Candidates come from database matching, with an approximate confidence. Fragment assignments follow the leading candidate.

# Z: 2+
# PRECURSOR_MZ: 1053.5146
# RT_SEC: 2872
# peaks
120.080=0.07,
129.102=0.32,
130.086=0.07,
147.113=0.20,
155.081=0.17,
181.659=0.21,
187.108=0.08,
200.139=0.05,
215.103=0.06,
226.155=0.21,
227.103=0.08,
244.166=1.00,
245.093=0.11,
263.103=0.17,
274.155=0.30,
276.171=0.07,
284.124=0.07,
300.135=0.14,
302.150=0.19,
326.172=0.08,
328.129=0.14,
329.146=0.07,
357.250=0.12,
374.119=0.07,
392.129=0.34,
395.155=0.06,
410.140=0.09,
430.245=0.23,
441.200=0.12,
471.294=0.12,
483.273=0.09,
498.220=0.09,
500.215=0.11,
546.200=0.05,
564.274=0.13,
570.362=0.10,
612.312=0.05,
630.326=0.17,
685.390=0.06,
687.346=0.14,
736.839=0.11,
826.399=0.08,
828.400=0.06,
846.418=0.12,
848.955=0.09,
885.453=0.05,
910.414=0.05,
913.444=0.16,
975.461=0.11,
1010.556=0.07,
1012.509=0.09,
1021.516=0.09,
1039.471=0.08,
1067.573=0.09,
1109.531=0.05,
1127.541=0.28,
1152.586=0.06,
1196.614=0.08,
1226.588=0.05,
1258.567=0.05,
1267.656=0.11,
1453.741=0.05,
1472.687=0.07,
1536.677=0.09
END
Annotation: 147.113 y1 +K, 244.166 y2 +P, 357.250 y3 +L, 471.294 y4 +N, 570.362 y5 +V, 685.390 y6 +D, 1010.556 y9 +PEV, 1067.573 y10 +G, 1196.614 y11 +E, 1267.656 y12 +A, 848.955 y16++, 263.103 b2 +[+27.9949]-FS, 410.140 b3 +M[+15.9949], 910.414 b8, 1536.677 b14, 129.102 y1-H2O, 130.086 y1-NH3, 226.155 y2-H2O, 245.093 b2-H2O, 392.129 b3-H2O, 500.215 b5-CH4SO, 546.200 b5-H2O, 846.418 b8-CH4SO, 975.461 b9-CH4SO, 1021.516 parent-CH4SO++, 155.081 internal PG, 187.108 internal VD-CO, 200.139 internal KA, 215.103 internal VD, 227.103 internal PE, 276.171 internal FK, 284.124 internal EGP, 302.150 internal PGF, 326.172 internal PEV, 329.146 internal DVN, 430.245 internal PGFK, 441.200 internal PEVD, 630.326 internal PGFKAE, 120.080 imm F
Likeliest peptide: [+27.9949]-FSM[+15.9949]PGFKAEGPEVDVNLPK 70%; FS[+27.9949]M[+15.9949]PGFKAEGPEVDVNLPK 15%
The site of the modification is ambiguous.
Protein: AHNAK nucleoprotein (Ahnak, E9Q616)
Taxon: Mus musculus

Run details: Organism: Mus musculus. Sample conditions: material: keratinocytes; genotype: Cre-inducible TurboID-MAP3K1 transgenic. Proteolysis: trypsin. The spectra come from Orbitrap Eclipse, and fragmentation was by HCD.